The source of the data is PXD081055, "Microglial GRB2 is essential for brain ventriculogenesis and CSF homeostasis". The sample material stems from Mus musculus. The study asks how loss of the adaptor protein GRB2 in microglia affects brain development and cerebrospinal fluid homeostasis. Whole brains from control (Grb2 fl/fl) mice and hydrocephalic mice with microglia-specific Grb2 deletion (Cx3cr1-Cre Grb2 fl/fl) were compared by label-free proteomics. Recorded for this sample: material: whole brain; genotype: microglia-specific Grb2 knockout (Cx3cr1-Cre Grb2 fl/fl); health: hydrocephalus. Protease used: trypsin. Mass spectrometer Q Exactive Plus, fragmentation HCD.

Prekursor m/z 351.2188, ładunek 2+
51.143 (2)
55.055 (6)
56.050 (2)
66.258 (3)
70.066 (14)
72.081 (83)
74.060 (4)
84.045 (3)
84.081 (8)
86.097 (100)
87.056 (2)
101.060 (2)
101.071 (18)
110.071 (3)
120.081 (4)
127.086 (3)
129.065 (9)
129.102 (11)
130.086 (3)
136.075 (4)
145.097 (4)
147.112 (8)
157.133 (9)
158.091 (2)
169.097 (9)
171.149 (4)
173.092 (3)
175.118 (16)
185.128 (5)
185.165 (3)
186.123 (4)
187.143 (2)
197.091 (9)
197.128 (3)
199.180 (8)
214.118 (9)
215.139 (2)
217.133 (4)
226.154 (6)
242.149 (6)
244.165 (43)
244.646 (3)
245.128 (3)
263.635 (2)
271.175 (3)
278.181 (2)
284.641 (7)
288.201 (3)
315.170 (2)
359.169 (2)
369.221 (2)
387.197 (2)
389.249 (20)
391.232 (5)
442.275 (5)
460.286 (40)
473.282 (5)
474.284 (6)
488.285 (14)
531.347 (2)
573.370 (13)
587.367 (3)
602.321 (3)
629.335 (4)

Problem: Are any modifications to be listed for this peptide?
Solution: Nope.

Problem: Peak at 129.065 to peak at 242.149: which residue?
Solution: A gap of 113.084 fits leucine or isoleucine (L/I), residue mass 113.084.

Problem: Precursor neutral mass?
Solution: Neutral mass: 700.423 Da; formula: (m/z − 1.00728) × 2.

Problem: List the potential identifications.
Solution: GALATLR
Estimated confidence: very strong

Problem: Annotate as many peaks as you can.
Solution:
  74.060 imm. T
  86.097 imm. L/I
  101.071 a2
  129.065 b2
  145.097 AT-CO internal
  157.133 AL-CO internal
  158.091 y1-NH3
  173.092 AT internal
  175.118 y1
  185.128 AL internal
  187.143 TL-CO internal
  197.128 TL-H2O internal
  215.139 TL internal
  242.149 b3
  271.175 y2-NH3
  278.181 y5-H2O²⁺
  288.201 y2
  389.249 y3
  442.275 y4-H2O
  460.286 y4
  573.370 y5

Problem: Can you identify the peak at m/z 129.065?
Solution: That peak, m/z 129.065, is b2: the first 2 residues (GA), charge 1+.

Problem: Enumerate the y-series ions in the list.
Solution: y1, y2, y3, y4 and y5.

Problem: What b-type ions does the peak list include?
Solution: b2 and b3.